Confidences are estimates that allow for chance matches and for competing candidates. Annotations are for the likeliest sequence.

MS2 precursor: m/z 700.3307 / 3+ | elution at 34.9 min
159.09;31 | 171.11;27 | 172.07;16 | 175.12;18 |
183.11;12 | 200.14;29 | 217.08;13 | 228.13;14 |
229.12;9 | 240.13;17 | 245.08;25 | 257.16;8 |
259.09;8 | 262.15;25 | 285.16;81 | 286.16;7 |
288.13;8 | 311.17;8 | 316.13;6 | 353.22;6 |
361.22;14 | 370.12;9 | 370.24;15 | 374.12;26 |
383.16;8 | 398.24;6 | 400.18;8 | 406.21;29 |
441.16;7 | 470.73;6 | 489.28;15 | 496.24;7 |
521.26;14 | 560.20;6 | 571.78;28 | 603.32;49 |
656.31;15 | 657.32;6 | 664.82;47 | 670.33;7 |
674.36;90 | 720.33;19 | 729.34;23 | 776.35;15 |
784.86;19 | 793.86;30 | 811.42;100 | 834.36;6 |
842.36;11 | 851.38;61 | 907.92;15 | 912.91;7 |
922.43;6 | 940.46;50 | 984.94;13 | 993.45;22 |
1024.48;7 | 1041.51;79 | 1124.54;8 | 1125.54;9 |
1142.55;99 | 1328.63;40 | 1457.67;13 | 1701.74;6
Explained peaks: 175.12 is y1; 262.15 is y2; 361.22 is y3; 489.28 is y4; 603.32 is y5; 674.36 is y6; 811.42 is y7; 406.21 is y7++; 940.46 is y8; 470.73 is y8++; 1041.51 is y9; 521.26 is y9++; 1142.55 is y10; 571.78 is y10++; 1328.63 is y11; 664.82 is y11++; 1457.67 is y12; 729.34 is y12++; 793.86 is y13++; 1701.74 is y14; 851.38 is y14++; 907.92 is y15++; 993.45 is y17++; 171.11 is b2; 285.16 is b3; 398.24 is b4; 1024.48 is y9-NH3; 1124.54 is y10-H2O; 656.31 is y11-NH3++; 720.33 is y12-H2O++; 784.86 is y13-H2O++; 842.36 is y14-H2O++; 984.94 is y17-NH3++; 496.24 is b5-NH3; 257.16 is a3; 370.24 is a4; 172.07 is int(GN); 200.14 is int(NL-CO); 217.08 is int(DE-CO); 228.13 is int(NL); 229.12 is int(LD); 245.08 is int(DE); 259.09 is int(EE); 288.13 is int(WT); 316.13 is int(EW); 374.12 is int(DEE); 400.18 is int(GNLD); 560.20 is int(DEEW); 159.09 is W immonium; 1125.54 is y10-H2O 13C
Peptide: LGNLDEEWTTEHANQVSR
Match confidence: high, 99%
Not ruled out: nothing close
Modified residues: none | Elemental formula: C88H135N27O33 | Precursor error: -0.6 ppm | Bonds covered: 17 of 17 | Neutral mass: 2097.970 Da

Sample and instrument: The specimen is from Canis lupus familiaris. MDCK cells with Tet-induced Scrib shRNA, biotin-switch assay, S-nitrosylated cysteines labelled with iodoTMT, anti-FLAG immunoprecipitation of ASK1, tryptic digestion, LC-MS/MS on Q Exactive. Recorded for this sample: strain: MDCK; material: cells; genotype: FLAG-tagged ASK1 stable expression with tetracycline-inducible Scrib shRNA; extract: biotin switch, anti-FLAG immunoprecipitation of ASK1, trypsin digest. Protease: trypsin. The instrument used was Q Exactive.